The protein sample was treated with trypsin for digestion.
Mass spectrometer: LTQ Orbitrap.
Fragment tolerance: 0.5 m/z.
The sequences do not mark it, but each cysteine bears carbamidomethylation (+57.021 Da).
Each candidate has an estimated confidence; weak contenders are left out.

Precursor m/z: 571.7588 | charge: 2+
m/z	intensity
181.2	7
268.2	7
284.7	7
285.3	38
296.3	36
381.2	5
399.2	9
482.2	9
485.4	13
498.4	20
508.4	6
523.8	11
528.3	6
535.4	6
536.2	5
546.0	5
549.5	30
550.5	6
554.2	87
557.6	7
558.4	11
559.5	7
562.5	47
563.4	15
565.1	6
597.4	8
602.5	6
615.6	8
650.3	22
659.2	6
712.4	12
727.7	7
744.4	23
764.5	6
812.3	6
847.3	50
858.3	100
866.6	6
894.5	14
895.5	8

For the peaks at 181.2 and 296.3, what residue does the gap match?
Delta = 115.1; match: aspartate (D) (residue mass 115.0).

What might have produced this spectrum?
FHNWFDDR[Label:13C(6)] 99%

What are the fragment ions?
- 181.2: y1
- 268.2: b2-NH3
- 285.3: b2
- 296.3: y2
- 381.2: b3-H2O
- 399.2: b3
- 498.4: y7^2+
- 558.4: y4
- 562.5: p-H2O^2+
- 744.4: y5
- 847.3: b6
- 858.3: y6